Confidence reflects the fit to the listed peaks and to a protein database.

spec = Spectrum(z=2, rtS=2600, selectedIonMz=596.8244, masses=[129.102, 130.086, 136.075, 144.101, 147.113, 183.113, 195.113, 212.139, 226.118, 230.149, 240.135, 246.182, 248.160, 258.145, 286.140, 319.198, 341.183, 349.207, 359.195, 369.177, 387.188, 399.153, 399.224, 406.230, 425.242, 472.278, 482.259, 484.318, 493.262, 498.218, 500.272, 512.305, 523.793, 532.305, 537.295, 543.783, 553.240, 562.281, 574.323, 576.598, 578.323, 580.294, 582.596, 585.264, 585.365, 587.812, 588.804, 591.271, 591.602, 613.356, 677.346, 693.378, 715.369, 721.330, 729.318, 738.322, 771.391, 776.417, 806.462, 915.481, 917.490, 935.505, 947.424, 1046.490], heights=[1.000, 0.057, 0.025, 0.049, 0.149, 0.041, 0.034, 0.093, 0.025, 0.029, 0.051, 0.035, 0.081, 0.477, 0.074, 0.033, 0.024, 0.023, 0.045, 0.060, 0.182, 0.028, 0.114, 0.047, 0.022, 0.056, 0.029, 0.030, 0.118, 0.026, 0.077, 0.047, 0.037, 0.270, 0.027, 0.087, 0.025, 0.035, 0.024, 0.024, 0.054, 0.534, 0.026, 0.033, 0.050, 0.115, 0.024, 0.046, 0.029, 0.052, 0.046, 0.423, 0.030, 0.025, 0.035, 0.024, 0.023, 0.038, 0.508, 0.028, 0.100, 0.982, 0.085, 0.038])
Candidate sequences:
#1 AK(+58.01)ELISSSATK 50%
Peak identities: 147.113: y1; 248.160: y2; 319.198: y3; 406.230: y4; 493.262: y5; 580.294: y6; 693.378: y7; 806.462: y8; 935.505: y9; 258.145: b2; 387.188: b3; 500.272: b4; 613.356: b5; 129.102: y1-H2O; 130.086: y1-NH3; 562.281: y6-H2O; 917.490: y9-H2O; 240.135: b2-H2O; 369.177: b3-H2O; 482.259: b4-H2O; 230.149: a2; 359.195: a3; 472.278: a4; 585.365: a5

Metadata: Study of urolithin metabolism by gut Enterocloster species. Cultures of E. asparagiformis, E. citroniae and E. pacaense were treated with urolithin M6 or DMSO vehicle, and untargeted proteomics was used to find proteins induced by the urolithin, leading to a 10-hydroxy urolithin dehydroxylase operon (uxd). Digestion was done with trypsin. Instrument | Orbitrap Fusion.